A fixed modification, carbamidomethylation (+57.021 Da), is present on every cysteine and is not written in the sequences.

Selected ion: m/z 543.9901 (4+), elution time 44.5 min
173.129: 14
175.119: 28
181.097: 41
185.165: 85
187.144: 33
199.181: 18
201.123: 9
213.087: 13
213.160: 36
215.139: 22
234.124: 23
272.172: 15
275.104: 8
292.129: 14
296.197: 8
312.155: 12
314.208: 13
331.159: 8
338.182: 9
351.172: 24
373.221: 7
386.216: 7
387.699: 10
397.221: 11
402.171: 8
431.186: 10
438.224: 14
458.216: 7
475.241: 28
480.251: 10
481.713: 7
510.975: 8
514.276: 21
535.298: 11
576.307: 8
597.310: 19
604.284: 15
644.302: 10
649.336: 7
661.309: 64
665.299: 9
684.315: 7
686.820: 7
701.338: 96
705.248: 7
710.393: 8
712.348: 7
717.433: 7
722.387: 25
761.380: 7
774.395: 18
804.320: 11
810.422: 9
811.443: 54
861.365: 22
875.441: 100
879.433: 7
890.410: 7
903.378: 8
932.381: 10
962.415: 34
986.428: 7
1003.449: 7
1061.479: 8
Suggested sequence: YQQEDHPDVVTCPEHYR
Confidence: almost certain, 99%
Matched intensity: 28%; Source protein: Tripartite motif-containing protein 59 (Trim59, Q922Y2); Protein positions: 86-102; Residues the ladder does not order: Y1-Q2, Q3-H6, P7-V9
Peak annotations:
175.12 y(1)
275.10 b(2)-NH3
292.13 b(2)
312.16 internal PDV
338.18 y(2)
351.17 y(5)++
431.19 y(6)++
458.22 y(11)+++
475.24 y(3)
481.71 y(7)++
604.28 y(4)
684.32 y(5)-NH3
686.82 y(11)++
701.34 y(5)
861.37 y(6)
962.42 y(7)
1061.48 y(8)

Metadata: The material is from Mus musculus. The protease here was trypsin. Fragmentation was carried out by HCD.